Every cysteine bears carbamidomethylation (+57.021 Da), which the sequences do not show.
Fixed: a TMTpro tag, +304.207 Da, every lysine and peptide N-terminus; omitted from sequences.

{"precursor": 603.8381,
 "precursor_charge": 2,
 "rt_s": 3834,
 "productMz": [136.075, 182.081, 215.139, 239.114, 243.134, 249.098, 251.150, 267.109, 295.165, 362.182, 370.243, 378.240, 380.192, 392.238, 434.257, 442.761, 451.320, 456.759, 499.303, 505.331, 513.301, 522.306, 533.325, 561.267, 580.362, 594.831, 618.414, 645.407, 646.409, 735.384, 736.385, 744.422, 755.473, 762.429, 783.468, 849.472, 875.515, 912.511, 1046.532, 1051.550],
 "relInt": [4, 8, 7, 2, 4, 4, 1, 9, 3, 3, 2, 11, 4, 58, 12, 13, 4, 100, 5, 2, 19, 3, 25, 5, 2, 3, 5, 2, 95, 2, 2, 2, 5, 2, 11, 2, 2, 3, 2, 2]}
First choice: EVLHELY
Match confidence: secure, 98%
Alternatives: nothing close
PTMs: only the fixed ones; Chemical formula: C50[13C]7H88N10[15N]2O16; Error: -0.0 ppm; Intensity explained: 88%; Bonds covered: 6 of 6; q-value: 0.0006; Measured neutral mass: 1205.662 Da; Termini: one end was not made by the enzyme; Residues the ladder does not order: none
Assignments:
456.759: b5²⁺
646.409: b3
392.238: b4²⁺
533.325: b2
513.301: b6²⁺
434.257: b1
783.468: b4
267.109: internal HE
182.081: y1
215.139: internal EL-CO
561.267: y4
755.473: a4
618.414: a3
380.192: internal LHE
136.075: imm Y
243.134: internal EL
249.098: internal HE-H2O
912.511: b5
362.182: internal LHE-H2O
594.831: prec-H2O²⁺
295.165: y2
505.331: a2
239.114: internal HE-CO
251.150: internal LH

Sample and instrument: The sample comes from Mus musculus. Conditions of this sample: extract: streptavidin-enriched biotinylated proteins; fraction: fraction 2. The protease used was trypsin. Ions fragmented via HCD.